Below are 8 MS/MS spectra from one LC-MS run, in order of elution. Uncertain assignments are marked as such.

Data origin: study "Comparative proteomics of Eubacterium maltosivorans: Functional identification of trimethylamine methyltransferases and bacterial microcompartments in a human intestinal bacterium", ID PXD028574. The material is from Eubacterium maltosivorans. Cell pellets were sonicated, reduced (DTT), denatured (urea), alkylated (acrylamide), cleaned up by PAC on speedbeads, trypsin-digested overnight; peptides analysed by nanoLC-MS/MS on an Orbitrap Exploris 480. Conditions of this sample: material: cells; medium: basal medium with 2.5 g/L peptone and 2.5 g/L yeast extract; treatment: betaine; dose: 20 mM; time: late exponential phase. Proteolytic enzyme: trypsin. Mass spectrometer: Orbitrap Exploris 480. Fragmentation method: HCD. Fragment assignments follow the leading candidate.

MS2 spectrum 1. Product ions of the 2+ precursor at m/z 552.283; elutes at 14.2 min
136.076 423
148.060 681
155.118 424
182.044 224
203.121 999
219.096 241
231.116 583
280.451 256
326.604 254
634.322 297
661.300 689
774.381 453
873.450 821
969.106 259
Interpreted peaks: y_5 at 661.300; y_6 +I at 774.381; y_7 +V at 873.450; b_2 +VM at 231.116; a_2 at 203.121
Interpretation: VMVIC(pam)ENPK
Match confidence: very weak, 35%
Runners-up: none

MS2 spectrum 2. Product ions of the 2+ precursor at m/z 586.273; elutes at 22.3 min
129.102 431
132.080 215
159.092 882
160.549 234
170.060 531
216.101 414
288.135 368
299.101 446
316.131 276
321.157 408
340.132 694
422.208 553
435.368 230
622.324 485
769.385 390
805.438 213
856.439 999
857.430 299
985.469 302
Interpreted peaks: y_2 +C(pam)K at 321.157; y_3 +T at 422.208; y_5 +TV at 622.324; y_6 +F at 769.385; y_7 +S at 856.439; y_8 +E at 985.469; b_2 +WE at 316.131; y_1-H2O at 129.102; a_2 at 288.135; immonium W at 159.092
Interpretation: WESFTVTC(pam)K
Match confidence: weak, 40%
Runners-up: none

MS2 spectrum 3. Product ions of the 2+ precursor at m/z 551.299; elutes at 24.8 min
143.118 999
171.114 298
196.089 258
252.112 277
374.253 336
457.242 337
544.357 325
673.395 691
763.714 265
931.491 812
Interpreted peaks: y_3 +KAR at 374.253; y_5 +GL at 544.357; y_6 +E at 673.395; y_8 +EE at 931.491; b_2 +GI at 171.114; y_8-H2O++ at 457.242; a_2 at 143.118
Interpretation: GIEEEGLKAR
Match confidence: strong, 85%
Runners-up: none
Modified residues: none | Calculated monoisotopic mass: 1100.5826 Da | Backbone bonds with an ion: 4 of 9

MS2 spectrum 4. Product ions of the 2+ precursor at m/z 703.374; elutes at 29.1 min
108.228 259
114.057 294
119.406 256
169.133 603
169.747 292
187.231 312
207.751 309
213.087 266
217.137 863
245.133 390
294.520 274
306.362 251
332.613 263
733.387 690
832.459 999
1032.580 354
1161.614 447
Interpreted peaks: y_6 at 733.387; y_7 +V at 832.459; y_9 +TV at 1032.580; y_10 +E at 1161.614; b_2 +LM at 245.133; a_2 at 217.137
Interpretation: LMETVVAC(pam)DIIK
Match confidence: very weak, 35%
Runners-up: none

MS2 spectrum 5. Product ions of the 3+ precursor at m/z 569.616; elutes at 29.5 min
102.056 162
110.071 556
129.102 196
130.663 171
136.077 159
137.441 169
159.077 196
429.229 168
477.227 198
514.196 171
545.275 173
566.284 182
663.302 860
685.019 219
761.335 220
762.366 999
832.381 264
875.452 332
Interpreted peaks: y_3 +QC(pam)R at 477.227; y_4 +W at 663.302; y_5 +V at 762.366; y_6 +I at 875.452; b_2 +TG at 159.077; b_7 at 761.335; b_8 +A at 832.381; immonium E at 102.056; immonium Y at 136.077
Interpretation: TGEPVYNAIVWQC(pam)R
Match confidence: weak, 40%
Runners-up: none

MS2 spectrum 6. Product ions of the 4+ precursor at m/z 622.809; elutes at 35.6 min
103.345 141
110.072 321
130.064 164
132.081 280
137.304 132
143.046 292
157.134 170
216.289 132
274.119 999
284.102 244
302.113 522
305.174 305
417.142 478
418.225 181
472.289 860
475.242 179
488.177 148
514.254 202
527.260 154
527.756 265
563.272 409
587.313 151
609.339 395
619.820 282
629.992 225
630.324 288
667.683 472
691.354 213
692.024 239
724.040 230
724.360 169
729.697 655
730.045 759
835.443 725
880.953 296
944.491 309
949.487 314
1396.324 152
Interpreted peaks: y_4 at 472.289; y_5 +H at 609.339; y_5++ at 305.174; y_7 +PE at 835.443; y_7++ at 418.225; y_8 +N at 949.487; y_8++ at 475.242; y_15+++ at 587.313; y_16++ +Q at 944.491; y_16+++ at 629.992; y_17+++ +I at 667.683; y_18+++ +A at 691.354; y_19+++ +D at 729.697; b_2 +DW at 302.113; b_3 +D at 417.142; b_4 +A at 488.177; b_2-H2O at 284.102; a_2 at 274.119; immonium H at 110.072; y_16+++ isotope at 630.324
Interpretation: DWDAIQAFRDHALNPEHPVTR
Match confidence: strong, 90%
Runners-up: none
Modified residues: none | Calculated monoisotopic mass: 2487.2044 Da | Backbone bonds with an ion: 9 of 20

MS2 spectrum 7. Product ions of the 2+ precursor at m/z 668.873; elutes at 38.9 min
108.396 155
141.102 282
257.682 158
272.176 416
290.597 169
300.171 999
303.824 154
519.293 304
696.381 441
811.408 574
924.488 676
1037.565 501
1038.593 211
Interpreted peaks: y_6 at 696.381; y_7 +D at 811.408; y_8 +L at 924.488; y_9 +I at 1037.565; y_9++ at 519.293; b_2 +LW at 300.171; a_2 at 272.176
Interpretation: LWILDHVEGVR
Match confidence: strong, 90%
Runners-up: none
Modified residues: none | Calculated monoisotopic mass: 1335.7299 Da | Backbone bonds with an ion: 4 of 10

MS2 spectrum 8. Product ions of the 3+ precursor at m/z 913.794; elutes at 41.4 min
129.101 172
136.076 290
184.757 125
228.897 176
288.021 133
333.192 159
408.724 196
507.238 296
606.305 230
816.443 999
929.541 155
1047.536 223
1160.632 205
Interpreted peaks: y_2 +WK at 333.192; y_3 +C(pam) at 507.238; y_4 +V at 606.305; y_6 +PI at 816.443; y_6++ at 408.724; y_7 +L at 929.541; b_9 at 1047.536; b_10 +I at 1160.632; y_1-H2O at 129.101; immonium Y at 136.076
Interpretation: ELEKTGLFEIYNDGSNLPIVC(pam)WK
Match confidence: weak, 40%
Runners-up: none